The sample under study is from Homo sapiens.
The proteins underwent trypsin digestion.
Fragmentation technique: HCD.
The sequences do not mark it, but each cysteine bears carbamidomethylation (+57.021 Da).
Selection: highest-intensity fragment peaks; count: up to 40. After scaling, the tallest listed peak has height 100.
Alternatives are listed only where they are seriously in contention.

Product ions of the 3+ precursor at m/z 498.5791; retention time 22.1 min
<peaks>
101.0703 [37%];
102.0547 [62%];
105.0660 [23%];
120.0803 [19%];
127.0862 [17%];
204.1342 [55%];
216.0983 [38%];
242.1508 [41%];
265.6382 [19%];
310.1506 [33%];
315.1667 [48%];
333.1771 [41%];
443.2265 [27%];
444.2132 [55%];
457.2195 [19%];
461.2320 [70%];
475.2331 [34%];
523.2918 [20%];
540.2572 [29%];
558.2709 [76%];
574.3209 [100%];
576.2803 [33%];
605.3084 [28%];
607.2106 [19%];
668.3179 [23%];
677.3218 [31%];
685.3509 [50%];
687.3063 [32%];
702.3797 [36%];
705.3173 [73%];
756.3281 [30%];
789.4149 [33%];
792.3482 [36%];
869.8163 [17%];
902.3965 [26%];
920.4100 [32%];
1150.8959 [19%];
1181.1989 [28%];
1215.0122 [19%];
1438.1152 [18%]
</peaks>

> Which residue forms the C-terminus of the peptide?
Lysine, i.e. K.

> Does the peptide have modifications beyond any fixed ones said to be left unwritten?
Yes, report acetylation on the N-terminus.

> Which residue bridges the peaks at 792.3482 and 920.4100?
The interval measures 128.0618 and matches glutamine (Q), residue mass 128.0586.

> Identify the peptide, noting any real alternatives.
[Acetyl]-REFTESQLQEGK
Assignment confidence: confident

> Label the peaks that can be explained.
{"y2": 204.1342, "y3": 333.1771, "y4": 461.2320, "y5": 574.3209, "y6": 702.3797, "y7": 789.4149, "b3": 475.2331, "b4": 576.2803, "b5": 705.3173, "b6": 792.3482, "b7": 920.4100, "y3-18": 315.1667, "y4-18": 443.2265, "y4-17": 444.2132, "y6-17": 685.3509, "b2-18": 310.1506, "b3-18": 457.2195, "b4-18": 558.2709, "b5-18": 687.3063, "b7-18": 902.3965, "a5": 677.3218, "internal SQ": 216.0983, "internal QL": 242.1508, "immonium Q": 101.0703, "immonium E": 102.0547, "immonium F": 120.0803}

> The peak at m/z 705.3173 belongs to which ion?
m/z 705.3173 is labelled b5, which refers to the first 5 residues (REFTE), charge 1+.

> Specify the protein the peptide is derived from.
Transgelin (TAGLN, Q01995), residues 161 to 172.

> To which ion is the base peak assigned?
The ion y5 gives the peak at m/z 574.3209; it corresponds to the last 5 residues (LQEGK), charge 1+.

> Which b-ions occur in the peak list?
b3, b4, b5, b6 and b7.